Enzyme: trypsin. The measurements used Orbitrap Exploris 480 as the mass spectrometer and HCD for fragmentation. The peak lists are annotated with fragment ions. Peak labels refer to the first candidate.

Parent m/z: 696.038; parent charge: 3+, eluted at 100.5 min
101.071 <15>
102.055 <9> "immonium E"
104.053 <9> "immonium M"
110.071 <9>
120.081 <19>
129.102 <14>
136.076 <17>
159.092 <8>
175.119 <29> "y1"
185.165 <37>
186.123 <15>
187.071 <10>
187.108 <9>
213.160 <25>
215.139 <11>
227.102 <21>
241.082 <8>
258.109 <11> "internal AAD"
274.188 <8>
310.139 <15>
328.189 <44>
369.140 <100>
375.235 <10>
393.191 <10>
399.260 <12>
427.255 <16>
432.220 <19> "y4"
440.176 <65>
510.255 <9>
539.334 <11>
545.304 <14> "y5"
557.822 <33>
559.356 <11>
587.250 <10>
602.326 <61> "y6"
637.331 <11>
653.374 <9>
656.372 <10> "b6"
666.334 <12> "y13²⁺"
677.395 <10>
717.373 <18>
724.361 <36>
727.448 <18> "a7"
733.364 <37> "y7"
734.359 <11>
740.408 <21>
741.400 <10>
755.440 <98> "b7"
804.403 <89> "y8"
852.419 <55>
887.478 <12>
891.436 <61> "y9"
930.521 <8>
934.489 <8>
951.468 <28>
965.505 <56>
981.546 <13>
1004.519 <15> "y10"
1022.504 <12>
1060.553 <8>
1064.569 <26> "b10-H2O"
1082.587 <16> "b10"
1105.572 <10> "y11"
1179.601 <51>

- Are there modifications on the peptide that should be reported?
  No modifications to list.

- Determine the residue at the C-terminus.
  The residue is arginine (R).

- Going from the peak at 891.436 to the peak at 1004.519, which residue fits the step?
  Between the peaks lies a gap of 113.083, matching leucine or isoleucine (L/I), for which the residue mass is 113.084.

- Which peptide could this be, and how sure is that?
  1) LRSELGVPETLSAMGIAADR, 0.99
Probably mixed in: VLDVLQSEGYIR, charge 2, m/z 696.38; its peaks: b2 (213.16) | b3 (328.19) | b4 (427.26) | y5 (637.33) | y6 (724.36) | y7 (852.42) | y8 (965.51) | y10 (1179.60)